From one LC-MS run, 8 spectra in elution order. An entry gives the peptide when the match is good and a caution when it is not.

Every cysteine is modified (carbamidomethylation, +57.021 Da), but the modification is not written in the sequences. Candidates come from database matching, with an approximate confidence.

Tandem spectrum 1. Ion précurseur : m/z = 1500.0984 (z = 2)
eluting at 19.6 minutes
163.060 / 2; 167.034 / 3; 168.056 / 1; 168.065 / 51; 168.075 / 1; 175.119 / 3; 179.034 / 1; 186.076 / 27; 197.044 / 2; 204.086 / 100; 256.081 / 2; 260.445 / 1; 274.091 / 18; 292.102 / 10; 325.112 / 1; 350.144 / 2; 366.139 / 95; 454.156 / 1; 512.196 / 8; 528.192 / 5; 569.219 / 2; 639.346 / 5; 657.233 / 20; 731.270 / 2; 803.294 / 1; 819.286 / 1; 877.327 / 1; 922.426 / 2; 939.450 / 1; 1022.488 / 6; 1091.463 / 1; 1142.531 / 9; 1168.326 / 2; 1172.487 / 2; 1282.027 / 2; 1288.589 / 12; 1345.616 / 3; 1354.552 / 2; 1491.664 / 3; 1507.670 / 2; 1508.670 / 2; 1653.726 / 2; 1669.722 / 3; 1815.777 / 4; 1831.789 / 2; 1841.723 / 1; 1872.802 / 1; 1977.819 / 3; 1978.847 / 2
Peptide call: AN[Glycan:HexNAc4Hex5Fuc1NeuAc1]DTSYIR
Confidence in the match: fairly high
Interpreted peaks:
163.060 / 2 ?; 167.034 / 3 ?; 168.056 / 1 ?; 168.065 / 51 HexNAc-2H2O oxonium; 168.075 / 1 b2-H2O; 175.119 / 3 y1; 179.034 / 1 ?; 186.076 / 27 HexNAc-H2O oxonium; 197.044 / 2 ?; 204.086 / 100 HexNAc oxonium; 256.081 / 2 ?; 260.445 / 1 ?; 274.091 / 18 NeuAc-H2O oxonium; 292.102 / 10 NeuAc oxonium; 325.112 / 1 ?; 350.144 / 2 ?; 366.139 / 95 HexHexNAc oxonium; 454.156 / 1 ?; 512.196 / 8 HexHexNAcFuc oxonium; 528.192 / 5 Hex2HexNAc oxonium; 569.219 / 2 ?; 639.346 / 5 y5; 657.233 / 20 HexHexNAcNeuAc oxonium; 731.270 / 2 ?; 803.294 / 1 ?; 819.286 / 1 ?; 877.327 / 1 ?; 922.426 / 2 ?; 939.450 / 1 Y0; 1022.488 / 6 ?; 1091.463 / 1 ?; 1142.531 / 9 Y1; 1168.326 / 2 ?; 1172.487 / 2 ?; 1282.027 / 2 ?; 1288.589 / 12 Y1+Fuc; 1345.616 / 3 Y2; 1354.552 / 2 ?; 1491.664 / 3 Y2+Fuc; 1507.670 / 2 Y3; 1508.670 / 2 Y3 isotope; 1653.726 / 2 ?; 1669.722 / 3 Y4; 1815.777 / 4 ?; 1831.789 / 2 Y5; 1841.723 / 1 ?; 1872.802 / 1 ?; 1977.819 / 3 ?; 1978.847 / 2 ?

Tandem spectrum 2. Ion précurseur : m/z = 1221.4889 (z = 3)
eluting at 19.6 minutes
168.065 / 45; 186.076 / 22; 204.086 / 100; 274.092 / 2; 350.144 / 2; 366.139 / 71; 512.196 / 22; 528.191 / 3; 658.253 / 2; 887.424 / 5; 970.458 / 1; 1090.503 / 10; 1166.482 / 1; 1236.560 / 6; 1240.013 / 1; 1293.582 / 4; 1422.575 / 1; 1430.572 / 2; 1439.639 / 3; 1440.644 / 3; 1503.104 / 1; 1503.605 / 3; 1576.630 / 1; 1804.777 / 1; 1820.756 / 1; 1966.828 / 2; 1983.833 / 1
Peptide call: none found

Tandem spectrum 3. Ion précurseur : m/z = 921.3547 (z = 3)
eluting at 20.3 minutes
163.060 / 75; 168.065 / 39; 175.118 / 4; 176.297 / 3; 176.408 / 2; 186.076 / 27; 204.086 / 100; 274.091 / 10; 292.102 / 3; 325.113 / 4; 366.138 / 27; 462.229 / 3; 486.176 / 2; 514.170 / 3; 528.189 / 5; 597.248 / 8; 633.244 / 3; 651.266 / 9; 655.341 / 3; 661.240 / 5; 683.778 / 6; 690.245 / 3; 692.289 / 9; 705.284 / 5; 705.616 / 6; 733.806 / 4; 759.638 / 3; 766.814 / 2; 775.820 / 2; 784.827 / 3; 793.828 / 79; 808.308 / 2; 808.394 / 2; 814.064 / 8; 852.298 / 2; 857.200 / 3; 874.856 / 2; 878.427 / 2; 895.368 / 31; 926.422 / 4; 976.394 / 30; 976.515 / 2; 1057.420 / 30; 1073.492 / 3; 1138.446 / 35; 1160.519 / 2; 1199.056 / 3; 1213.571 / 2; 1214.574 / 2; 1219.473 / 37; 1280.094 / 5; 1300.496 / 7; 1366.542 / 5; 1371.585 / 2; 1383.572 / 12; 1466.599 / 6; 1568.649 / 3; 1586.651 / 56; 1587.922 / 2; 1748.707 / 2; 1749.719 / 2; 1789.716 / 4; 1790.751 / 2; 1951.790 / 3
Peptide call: SECHFFNGTER plus an N-glycan near 1378 Da; its composition is open
Confidence in the match: fairly high
Interpreted peaks:
163.060 / 75 ?; 168.065 / 39 HexNAc-2H2O oxonium; 175.118 / 4 y1; 176.297 / 3 ?; 176.408 / 2 ?; 186.076 / 27 HexNAc-H2O oxonium; 204.086 / 100 HexNAc oxonium; 274.091 / 10 ?; 292.102 / 3 ?; 325.113 / 4 ?; 366.138 / 27 HexHexNAc oxonium; 462.229 / 3 y4; 486.176 / 2 a4; 514.170 / 3 b4; 528.189 / 5 Hex2HexNAc oxonium; 597.248 / 8 Y2^3+; 633.244 / 3 a5; 651.266 / 9 Y3^3+; 655.341 / 3 ?; 661.240 / 5 b5; 683.778 / 6 ?; 690.245 / 3 ?; 692.289 / 9 Y0^2+; 705.284 / 5 Y4^3+; 705.616 / 6 Y4^3+ isotope; 733.806 / 4 ?; 759.638 / 3 ?; 766.814 / 2 ?; 775.820 / 2 ?; 784.827 / 3 ?; 793.828 / 79 Y1^2+; 808.308 / 2 b6; 808.394 / 2 ?; 814.064 / 8 ?; 852.298 / 2 ?; 857.200 / 3 ?; 874.856 / 2 ?; 878.427 / 2 ?; 895.368 / 31 Y2^2+; 926.422 / 4 ?; 976.394 / 30 Y3^2+; 976.515 / 2 ?; 1057.420 / 30 Y4^2+; 1073.492 / 3 ?; 1138.446 / 35 Y5^2+; 1160.519 / 2 ?; 1199.056 / 3 ?; 1213.571 / 2 ?; 1214.574 / 2 ?; 1219.473 / 37 ?; 1280.094 / 5 ?; 1300.496 / 7 ?; 1366.542 / 5 ?; 1371.585 / 2 ?; 1383.572 / 12 Y0; 1466.599 / 6 ?; 1568.649 / 3 ?; 1586.651 / 56 Y1; 1587.922 / 2 ?; 1748.707 / 2 ?; 1749.719 / 2 ?; 1789.716 / 4 Y2; 1790.751 / 2 ?; 1951.790 / 3 Y3

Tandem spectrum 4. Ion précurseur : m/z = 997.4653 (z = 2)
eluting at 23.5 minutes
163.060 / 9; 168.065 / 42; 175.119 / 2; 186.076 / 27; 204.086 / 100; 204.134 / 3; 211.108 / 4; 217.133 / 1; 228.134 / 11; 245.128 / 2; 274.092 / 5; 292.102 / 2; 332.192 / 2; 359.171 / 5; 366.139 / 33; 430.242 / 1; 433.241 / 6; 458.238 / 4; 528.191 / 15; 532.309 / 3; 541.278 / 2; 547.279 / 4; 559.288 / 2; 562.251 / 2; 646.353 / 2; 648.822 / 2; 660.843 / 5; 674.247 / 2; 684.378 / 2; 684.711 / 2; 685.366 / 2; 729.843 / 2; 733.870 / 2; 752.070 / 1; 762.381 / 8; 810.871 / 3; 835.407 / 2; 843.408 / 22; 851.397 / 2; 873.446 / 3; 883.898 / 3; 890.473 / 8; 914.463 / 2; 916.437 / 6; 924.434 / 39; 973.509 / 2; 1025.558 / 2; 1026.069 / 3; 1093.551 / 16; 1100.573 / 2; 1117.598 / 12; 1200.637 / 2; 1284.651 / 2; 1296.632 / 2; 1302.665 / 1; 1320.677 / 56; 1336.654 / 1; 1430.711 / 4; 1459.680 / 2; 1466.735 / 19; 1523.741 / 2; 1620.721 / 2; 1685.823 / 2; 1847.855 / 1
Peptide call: VQPFNVTQGK, glycosylated (about 876 Da of glycan, composition uncertain)
Confidence in the match: fairly high
Interpreted peaks:
163.060 / 9 ?; 168.065 / 42 HexNAc-2H2O oxonium; 175.119 / 2 ?; 186.076 / 27 HexNAc-H2O oxonium; 204.086 / 100 HexNAc oxonium; 204.134 / 3 y2; 211.108 / 4 b2-NH3; 217.133 / 1 int. PF-CO; 228.134 / 11 b2; 245.128 / 2 int. PF; 274.092 / 5 ?; 292.102 / 2 ?; 332.192 / 2 y3; 359.171 / 5 int. PFN; 366.139 / 33 HexHexNAc oxonium; 430.242 / 1 ?; 433.241 / 6 y4; 458.238 / 4 int. PFNV; 528.191 / 15 Hex2HexNAc oxonium; 532.309 / 3 y5; 541.278 / 2 ?; 547.279 / 4 ?; 559.288 / 2 int. PFNVT; 562.251 / 2 ?; 646.353 / 2 y6; 648.822 / 2 ?; 660.843 / 5 Y1^2+; 674.247 / 2 ?; 684.378 / 2 ?; 684.711 / 2 ?; 685.366 / 2 b6; 729.843 / 2 ?; 733.870 / 2 Y1+Fuc^2+; 752.070 / 1 ?; 762.381 / 8 Y2^2+; 810.871 / 3 ?; 835.407 / 2 Y2+Fuc^2+; 843.408 / 22 Y3^2+; 851.397 / 2 ?; 873.446 / 3 y8-NH3; 883.898 / 3 ?; 890.473 / 8 y8; 914.463 / 2 b8; 916.437 / 6 ?; 924.434 / 39 Y4^2+; 973.509 / 2 ?; 1025.558 / 2 ?; 1026.069 / 3 ?; 1093.551 / 16 ?; 1100.573 / 2 ?; 1117.598 / 12 Y0; 1200.637 / 2 ?; 1284.651 / 2 ?; 1296.632 / 2 ?; 1302.665 / 1 ?; 1320.677 / 56 Y1; 1336.654 / 1 ?; 1430.711 / 4 ?; 1459.680 / 2 ?; 1466.735 / 19 Y1+Fuc; 1523.741 / 2 ?; 1620.721 / 2 ?; 1685.823 / 2 Y3; 1847.855 / 1 Y4

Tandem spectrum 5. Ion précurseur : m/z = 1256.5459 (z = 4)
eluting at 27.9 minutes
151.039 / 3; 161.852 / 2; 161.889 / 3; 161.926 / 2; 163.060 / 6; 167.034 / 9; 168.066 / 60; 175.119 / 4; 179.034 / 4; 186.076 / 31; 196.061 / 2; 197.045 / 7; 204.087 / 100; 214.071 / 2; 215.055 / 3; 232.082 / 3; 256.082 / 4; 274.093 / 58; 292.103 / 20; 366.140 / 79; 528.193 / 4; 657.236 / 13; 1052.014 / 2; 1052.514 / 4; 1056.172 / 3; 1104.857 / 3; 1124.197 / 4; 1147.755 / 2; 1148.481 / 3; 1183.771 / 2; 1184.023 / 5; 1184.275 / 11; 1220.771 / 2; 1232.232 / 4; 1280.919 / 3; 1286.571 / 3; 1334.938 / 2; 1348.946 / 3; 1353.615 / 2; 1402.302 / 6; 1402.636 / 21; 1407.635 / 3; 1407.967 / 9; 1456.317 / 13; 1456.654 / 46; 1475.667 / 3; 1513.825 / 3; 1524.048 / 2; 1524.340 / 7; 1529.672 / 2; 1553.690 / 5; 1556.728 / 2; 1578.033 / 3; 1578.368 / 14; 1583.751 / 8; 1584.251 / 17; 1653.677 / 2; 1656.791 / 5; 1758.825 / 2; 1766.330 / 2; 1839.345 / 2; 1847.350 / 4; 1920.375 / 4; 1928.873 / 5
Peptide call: unidentified

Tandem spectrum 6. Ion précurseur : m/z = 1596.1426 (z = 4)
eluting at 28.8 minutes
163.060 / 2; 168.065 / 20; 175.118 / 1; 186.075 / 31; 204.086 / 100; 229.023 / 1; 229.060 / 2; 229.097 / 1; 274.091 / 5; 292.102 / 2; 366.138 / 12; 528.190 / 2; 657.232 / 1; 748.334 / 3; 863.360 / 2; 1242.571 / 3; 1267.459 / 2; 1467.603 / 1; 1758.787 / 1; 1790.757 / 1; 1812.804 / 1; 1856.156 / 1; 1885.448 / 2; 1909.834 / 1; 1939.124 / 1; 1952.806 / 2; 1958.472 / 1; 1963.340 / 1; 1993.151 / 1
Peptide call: no reliable match

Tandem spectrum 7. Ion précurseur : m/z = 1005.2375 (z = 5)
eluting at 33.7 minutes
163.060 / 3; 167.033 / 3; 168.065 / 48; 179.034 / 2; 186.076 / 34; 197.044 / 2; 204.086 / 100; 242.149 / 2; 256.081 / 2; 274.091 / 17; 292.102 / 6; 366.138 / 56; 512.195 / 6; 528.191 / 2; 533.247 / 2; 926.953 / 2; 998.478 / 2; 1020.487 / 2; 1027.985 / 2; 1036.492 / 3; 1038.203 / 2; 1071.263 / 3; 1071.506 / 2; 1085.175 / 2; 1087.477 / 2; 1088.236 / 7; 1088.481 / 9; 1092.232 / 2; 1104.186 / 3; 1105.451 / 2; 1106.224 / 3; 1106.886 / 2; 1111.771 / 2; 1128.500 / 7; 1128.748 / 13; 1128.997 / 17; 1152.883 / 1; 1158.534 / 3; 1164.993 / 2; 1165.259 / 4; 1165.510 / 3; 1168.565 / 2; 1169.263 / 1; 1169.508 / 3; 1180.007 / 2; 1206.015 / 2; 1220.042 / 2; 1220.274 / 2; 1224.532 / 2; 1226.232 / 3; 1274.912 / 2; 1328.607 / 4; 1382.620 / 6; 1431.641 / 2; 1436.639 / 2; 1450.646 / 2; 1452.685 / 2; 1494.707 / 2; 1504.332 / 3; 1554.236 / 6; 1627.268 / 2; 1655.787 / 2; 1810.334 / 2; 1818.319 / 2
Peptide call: IQGEEIVFHDLNLTAHGISHCPTCR, glycosylated (about 2118 Da of glycan, composition uncertain)
Confidence in the match: fairly high
Interpreted peaks:
163.060 / 3 ?; 167.033 / 3 ?; 168.065 / 48 HexNAc-2H2O oxonium; 179.034 / 2 ?; 186.076 / 34 HexNAc-H2O oxonium; 197.044 / 2 ?; 204.086 / 100 HexNAc oxonium; 242.149 / 2 b2; 256.081 / 2 ?; 274.091 / 17 ?; 292.102 / 6 ?; 366.138 / 56 HexHexNAc oxonium; 512.195 / 6 HexHexNAcFuc oxonium; 528.191 / 2 Hex2HexNAc oxonium; 533.247 / 2 y4; 926.953 / 2 ?; 998.478 / 2 ?; 1020.487 / 2 ?; 1027.985 / 2 ?; 1036.492 / 3 b9-NH3; 1038.203 / 2 ?; 1071.263 / 3 ?; 1071.506 / 2 ?; 1085.175 / 2 Y1+Fuc^3+; 1087.477 / 2 y9; 1088.236 / 7 ?; 1088.481 / 9 ?; 1092.232 / 2 ?; 1104.186 / 3 Y2^3+; 1105.451 / 2 ?; 1106.224 / 3 ?; 1106.886 / 2 ?; 1111.771 / 2 ?; 1128.500 / 7 ?; 1128.748 / 13 ?; 1128.997 / 17 ?; 1152.883 / 1 Y2+Fuc^3+; 1158.534 / 3 ?; 1164.993 / 2 ?; 1165.259 / 4 ?; 1165.510 / 3 ?; 1168.565 / 2 b10; 1169.263 / 1 ?; 1169.508 / 3 ?; 1180.007 / 2 ?; 1206.015 / 2 ?; 1220.042 / 2 ?; 1220.274 / 2 ?; 1224.532 / 2 y10; 1226.232 / 3 ?; 1274.912 / 2 ?; 1328.607 / 4 ?; 1382.620 / 6 ?; 1431.641 / 2 ?; 1436.639 / 2 ?; 1450.646 / 2 ?; 1452.685 / 2 Y0^2+; 1494.707 / 2 ?; 1504.332 / 3 ?; 1554.236 / 6 Y1^2+; 1627.268 / 2 Y1+Fuc^2+; 1655.787 / 2 Y2^2+; 1810.334 / 2 ?; 1818.319 / 2 ?

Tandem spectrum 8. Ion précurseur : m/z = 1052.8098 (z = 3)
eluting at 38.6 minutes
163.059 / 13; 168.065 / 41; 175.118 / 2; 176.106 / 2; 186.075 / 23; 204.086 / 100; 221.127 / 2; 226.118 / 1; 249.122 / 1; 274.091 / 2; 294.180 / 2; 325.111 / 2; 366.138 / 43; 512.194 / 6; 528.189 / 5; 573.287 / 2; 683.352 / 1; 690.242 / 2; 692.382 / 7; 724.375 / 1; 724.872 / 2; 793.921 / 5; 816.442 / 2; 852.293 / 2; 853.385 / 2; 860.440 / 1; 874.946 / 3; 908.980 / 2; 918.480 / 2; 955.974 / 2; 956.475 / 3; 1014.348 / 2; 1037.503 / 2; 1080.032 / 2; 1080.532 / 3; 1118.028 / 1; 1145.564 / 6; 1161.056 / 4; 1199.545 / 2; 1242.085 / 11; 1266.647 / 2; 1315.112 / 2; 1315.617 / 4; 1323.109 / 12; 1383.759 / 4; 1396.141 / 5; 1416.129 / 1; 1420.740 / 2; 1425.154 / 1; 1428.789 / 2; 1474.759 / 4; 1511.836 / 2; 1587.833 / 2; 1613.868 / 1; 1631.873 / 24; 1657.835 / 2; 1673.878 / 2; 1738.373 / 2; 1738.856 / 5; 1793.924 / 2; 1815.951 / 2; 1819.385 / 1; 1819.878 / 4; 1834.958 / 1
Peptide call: unidentified

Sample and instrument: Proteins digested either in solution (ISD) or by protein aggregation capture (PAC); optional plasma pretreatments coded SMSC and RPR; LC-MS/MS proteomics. The proteins underwent trypsin digestion. Peptide fragmentation: HCD.